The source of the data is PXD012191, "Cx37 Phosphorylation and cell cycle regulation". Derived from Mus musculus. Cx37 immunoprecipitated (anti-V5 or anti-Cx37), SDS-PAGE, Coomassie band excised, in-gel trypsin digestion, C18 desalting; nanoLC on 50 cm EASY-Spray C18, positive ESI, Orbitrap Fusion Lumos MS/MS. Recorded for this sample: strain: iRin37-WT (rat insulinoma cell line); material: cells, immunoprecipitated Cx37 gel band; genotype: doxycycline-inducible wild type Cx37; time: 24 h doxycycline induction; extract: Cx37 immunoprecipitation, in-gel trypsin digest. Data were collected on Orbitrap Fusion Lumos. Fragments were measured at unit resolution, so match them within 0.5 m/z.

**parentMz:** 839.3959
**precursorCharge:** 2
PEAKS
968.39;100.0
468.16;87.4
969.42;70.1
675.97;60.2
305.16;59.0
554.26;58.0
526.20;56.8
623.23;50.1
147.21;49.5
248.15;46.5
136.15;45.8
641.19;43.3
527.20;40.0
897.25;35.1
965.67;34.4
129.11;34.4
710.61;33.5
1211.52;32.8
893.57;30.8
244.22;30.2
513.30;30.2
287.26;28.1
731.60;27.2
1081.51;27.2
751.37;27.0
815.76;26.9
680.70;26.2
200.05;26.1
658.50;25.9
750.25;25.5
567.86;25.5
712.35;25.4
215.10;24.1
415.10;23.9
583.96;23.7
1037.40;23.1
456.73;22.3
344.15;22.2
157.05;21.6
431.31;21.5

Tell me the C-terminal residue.
Lysine (K)

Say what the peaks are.
147.21 is y1 +K, 248.15 is y2 +T, 305.16 is y3 +G, 468.16 is y4 +Y, 710.61 is y6 +LE, 1037.40 is y9 +QQA, 554.26 is b5, 641.19 is b6 +S, 897.25 is b8 +QQ, 968.39 is b9 +A, 1081.51 is b10 +L, 129.11 is y1-H2O, 287.26 is y3-H2O, 623.23 is b6-H2O, 751.37 is b7-H2O, 526.20 is a5, 136.15 is imm. Y, 969.42 is b9 iso1

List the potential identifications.
[Ammonia-loss]-QGTFHSQQALEYGTK
Certainty: confident, 99%
Alternatives: none found